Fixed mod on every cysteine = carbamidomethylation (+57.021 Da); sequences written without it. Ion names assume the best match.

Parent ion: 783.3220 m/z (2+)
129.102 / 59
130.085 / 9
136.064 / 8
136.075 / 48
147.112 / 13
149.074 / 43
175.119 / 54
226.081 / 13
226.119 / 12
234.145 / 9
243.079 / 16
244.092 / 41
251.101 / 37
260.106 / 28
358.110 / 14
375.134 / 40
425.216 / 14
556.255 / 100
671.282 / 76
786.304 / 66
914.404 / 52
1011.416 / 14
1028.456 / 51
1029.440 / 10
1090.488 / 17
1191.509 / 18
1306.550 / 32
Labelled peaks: y1 +R = 175.12, y3 +SY = 425.22, y4 +M = 556.26, y5 +D = 671.28, y6 +D = 786.30, y7 +K = 914.40, y8 +N = 1028.46, y9 +Y = 1191.51, y10 +D = 1306.55, b2 +MQ = 260.11, b3 +D = 375.13, y8-NH3 = 1011.42, b2-NH3 = 243.08, b3-NH3 = 358.11, internal-QD = 244.09, internal-SY = 251.10, imm. Y = 136.08
Sequence: MQDYNKDDMSYR
Confidence in the match: high
Modified residues: none; Molecular formula: C64H96N18O24S2; Error: +0.5 ppm; Share of listed intensity explained: 78%; Bonds covered: 9 of 11; Protein: LIM domain only protein 7 (LMO7, Q8WWI1); Protein's organism: Homo sapiens; Stretches of unproven order: M1-Q2, S10-Y11

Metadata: This one is from Homo sapiens. Confluent quiescent fibroblasts switched to labeled medium; cell pellets lysed, reduced, alkylated, acetone-precipitated and trypsin-digested; nano-LC-MS/MS in data-dependent mode on a Q Exactive, analysis of isotopic envelopes and label incorporation. Recorded for this sample: strain: primary fibroblasts; material: cell pellet; genotype: wild type; time: 0 days of labeling; growth state: confluent quiescent. Protease used: trypsin. Fragmentation was done with HCD.